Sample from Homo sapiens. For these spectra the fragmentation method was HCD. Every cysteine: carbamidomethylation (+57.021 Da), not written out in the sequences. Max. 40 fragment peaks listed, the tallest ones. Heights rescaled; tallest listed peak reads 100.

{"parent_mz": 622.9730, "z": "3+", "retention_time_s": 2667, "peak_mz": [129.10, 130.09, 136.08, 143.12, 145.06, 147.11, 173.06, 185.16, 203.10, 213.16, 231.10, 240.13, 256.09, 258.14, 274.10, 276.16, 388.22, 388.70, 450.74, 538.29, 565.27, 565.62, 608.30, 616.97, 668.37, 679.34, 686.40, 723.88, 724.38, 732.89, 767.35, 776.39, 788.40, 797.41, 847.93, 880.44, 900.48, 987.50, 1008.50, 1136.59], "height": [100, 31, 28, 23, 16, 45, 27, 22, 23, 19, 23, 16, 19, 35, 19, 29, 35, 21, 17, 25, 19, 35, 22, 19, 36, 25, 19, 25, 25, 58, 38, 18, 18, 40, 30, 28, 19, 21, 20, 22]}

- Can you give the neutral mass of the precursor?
  1865.897 Da. Working: subtract the proton mass 1.00728 from the m/z, then multiply by 3.

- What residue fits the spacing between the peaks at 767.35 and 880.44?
  For a gap of 113.09, the match is leucine or isoleucine (L/I), with residue mass 113.08.

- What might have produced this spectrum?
  GDTEEAKKQINDYVEK
Certainty: 99%
Other contenders: n/a

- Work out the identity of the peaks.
  129.10,y1-H2O
130.09,y1-NH3
136.08,immonium Y
145.06,a2
147.11,y1
173.06,b2
203.10,internal TE-CO
231.10,internal TE
256.09,b3-H2O
258.14,y2-H2O
274.10,b3
276.16,y2
538.29,y4
565.62,y14+++
616.97,precursor-H2O+++
668.37,y11++
723.88,y12-H2O++
724.38,y12-NH3++
732.89,y12++
767.35,y6
788.40,y13-H2O++
797.41,y13++
847.93,y14++
880.44,y7
1008.50,y8
1136.59,y9